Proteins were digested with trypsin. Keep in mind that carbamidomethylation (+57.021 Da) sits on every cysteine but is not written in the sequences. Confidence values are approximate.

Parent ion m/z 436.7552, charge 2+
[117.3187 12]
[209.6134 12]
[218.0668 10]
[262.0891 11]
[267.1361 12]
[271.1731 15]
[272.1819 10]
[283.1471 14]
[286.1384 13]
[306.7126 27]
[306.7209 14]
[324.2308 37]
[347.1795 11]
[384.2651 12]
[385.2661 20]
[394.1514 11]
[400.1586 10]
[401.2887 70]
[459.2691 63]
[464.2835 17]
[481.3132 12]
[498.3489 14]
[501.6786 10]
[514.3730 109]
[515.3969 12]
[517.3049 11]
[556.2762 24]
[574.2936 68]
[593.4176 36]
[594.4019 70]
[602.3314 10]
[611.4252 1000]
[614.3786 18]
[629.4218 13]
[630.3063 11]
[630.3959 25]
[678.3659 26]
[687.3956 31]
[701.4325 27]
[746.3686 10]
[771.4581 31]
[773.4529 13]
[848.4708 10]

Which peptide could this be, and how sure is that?
TCPLLLR
Confidence: confident, 99%
Could also be: none in contention

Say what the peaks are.
262.09 is b2 | 324.23 is PLL internal | 384.27 is y3-NH3 | 401.29 is y3 | 514.37 is y4 | 594.40 is y5-NH3 | 611.43 is y5 | 771.46 is y6

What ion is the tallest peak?
Peak at m/z 611.4252, assigned y5: the last 5 residues (PLLLR), charge 1+.